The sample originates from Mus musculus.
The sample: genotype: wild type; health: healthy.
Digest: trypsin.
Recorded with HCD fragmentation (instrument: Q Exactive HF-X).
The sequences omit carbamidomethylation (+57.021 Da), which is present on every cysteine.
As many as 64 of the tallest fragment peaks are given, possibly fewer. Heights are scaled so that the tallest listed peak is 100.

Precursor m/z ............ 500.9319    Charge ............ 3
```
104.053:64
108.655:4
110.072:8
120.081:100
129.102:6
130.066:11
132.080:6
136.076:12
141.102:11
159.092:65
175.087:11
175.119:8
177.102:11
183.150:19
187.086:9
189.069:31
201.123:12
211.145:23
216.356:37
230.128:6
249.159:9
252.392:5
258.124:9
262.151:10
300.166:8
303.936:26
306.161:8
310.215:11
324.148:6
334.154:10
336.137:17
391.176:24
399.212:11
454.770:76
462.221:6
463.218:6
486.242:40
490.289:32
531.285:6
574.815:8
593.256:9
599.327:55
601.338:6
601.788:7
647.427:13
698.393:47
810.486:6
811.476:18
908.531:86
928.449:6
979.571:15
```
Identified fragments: 175.12 y1; 262.15 y2; 399.21 y3; 486.24 y4; 599.33 y5; 300.17 y5 2+; 698.39 y6; 811.48 y7; 908.53 y8; 454.77 y8 2+; 979.57 y9; 490.29 y9 2+; 189.07 b2; 336.14 b3; 593.26 b5; 574.82 y10-NH3 2+; 183.15 PL-CO internal; 201.12 LS internal; 211.15 PL internal; 230.13 WA-CO internal; 258.12 WA internal; 306.16 FW-CO internal; 310.22 PLV internal; 334.15 FW internal; 391.18 GFW internal; 104.05 imm. M; 110.07 imm. H; 120.08 imm. F; 159.09 imm. W
Match: MGFWAPLVLSHSR
Confidence: 99%
Modifications: none; Backbone bonds with an ion: 11 of 12; Organism: Mus musculus; Observed mass: 1499.774 Da